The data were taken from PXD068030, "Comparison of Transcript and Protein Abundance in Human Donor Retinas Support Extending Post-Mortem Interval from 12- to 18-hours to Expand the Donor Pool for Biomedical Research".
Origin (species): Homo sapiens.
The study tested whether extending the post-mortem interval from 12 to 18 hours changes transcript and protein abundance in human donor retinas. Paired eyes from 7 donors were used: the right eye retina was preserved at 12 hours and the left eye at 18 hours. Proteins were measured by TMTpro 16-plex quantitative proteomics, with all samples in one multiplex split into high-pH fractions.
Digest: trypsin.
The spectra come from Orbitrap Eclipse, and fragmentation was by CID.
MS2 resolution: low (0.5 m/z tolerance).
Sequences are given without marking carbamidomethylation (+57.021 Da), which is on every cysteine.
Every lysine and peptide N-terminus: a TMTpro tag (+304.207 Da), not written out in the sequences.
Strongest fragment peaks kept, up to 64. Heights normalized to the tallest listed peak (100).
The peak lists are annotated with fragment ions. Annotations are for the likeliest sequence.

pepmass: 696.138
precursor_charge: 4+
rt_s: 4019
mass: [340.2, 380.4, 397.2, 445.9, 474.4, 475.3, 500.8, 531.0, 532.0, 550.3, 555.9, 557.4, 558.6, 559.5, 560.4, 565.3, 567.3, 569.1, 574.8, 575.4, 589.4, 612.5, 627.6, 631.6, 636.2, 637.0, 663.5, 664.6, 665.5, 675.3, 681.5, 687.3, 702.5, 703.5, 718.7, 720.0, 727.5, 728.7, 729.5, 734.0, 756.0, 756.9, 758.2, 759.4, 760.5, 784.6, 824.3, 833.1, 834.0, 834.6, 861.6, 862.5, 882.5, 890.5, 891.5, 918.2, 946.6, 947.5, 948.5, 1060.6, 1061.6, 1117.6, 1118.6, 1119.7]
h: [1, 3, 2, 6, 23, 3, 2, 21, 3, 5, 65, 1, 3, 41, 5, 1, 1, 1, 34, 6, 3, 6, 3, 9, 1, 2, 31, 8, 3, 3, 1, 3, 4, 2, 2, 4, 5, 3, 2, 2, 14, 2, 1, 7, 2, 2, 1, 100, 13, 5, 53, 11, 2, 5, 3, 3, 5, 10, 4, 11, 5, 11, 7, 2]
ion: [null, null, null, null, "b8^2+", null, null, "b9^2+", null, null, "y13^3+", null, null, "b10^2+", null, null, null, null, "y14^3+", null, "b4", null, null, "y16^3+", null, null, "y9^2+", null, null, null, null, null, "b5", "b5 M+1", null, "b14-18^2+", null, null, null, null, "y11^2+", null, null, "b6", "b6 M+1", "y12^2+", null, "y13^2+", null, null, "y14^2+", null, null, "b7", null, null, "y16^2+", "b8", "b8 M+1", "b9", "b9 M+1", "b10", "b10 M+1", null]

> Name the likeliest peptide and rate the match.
{"GLGGIGMGLGPGGQPIDANHLNK": "firm"}